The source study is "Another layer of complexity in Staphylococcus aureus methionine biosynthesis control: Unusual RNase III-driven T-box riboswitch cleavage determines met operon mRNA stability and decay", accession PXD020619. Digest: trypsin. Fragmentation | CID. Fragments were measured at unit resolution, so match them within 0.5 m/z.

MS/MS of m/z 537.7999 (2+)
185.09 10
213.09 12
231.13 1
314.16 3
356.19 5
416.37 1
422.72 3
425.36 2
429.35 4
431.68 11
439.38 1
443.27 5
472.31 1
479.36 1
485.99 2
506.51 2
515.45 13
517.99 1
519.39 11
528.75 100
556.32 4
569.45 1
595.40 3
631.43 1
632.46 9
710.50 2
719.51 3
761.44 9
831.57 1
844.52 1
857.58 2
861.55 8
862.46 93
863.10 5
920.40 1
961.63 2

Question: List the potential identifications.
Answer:
* IVTEIYGGSK[Label:13C(6)15N(2)] [near certain]

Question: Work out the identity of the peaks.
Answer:
mz,ion
356.19,y4
519.39,y5
632.46,y6
761.44,y7
862.46,y8
431.68,y8++
213.09,b2
314.16,b3
443.27,b4
556.32,b5
719.51,b6
422.72,y8-H2O++
425.36,b4-H2O
185.09,a2
528.75,p-H2O++

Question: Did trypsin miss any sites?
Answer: No missed sites.